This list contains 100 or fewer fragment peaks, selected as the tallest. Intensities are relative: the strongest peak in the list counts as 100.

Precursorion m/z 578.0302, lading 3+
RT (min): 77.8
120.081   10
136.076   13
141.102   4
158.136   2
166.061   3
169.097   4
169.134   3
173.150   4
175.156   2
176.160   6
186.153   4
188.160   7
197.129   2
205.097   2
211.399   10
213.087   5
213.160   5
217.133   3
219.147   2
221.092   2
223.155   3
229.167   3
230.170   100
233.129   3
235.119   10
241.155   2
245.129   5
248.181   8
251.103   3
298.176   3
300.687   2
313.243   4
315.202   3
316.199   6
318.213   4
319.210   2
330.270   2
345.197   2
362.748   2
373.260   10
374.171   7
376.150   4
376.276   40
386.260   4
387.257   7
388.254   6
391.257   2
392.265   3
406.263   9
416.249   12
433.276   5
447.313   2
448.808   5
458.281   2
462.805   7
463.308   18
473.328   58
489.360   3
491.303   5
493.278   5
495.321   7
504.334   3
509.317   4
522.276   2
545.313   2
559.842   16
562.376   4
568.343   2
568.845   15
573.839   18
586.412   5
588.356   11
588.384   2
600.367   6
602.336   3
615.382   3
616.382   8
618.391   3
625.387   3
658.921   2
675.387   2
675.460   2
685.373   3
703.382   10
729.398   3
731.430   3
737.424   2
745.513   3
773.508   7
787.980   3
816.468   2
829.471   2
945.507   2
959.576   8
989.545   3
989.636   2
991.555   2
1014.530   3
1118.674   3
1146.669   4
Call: (+229.16)-WK(+229.16)PFEIPK(+229.16) [very high]
Mods: a TMT 6/10/11-plex tag on the N-terminus, a TMT 6/10/11-plex tag on K2 and a TMT 6/10/11-plex tag on K8
Molecular formula: C77[13C]12H137N14[15N]3O17
Calculated monoisotopic mass: 1731.0692 Da
Precursor mass error: -0.2 ppm
Bond coverage: 6 of 7
Protein's organism: Mus musculus
Neutral mass: 1731.069 Da
Residues the ladder does not order: P3-F4
Peak assignments: 120.081 -> Imm-F, 230.170 -> intact tag, 374.171 -> int(PFE), 376.276 -> y1, 387.257 -> b2^2+, 388.254 -> a1, 416.249 -> b1, 473.328 -> y2, 509.317 -> b4^2+, 573.839 -> b5^2+, 586.412 -> y3, 658.921 -> y7^2+, 731.430 -> int(K(+229.16)PFE), 745.513 -> a2, 773.508 -> b2, 959.576 -> y6, 1118.674 -> a5, 1146.669 -> b5

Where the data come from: Organism: Mus musculus. Sample conditions: material: liver. Proteolysis: trypsin. The peptides were measured on Q Exactive HF.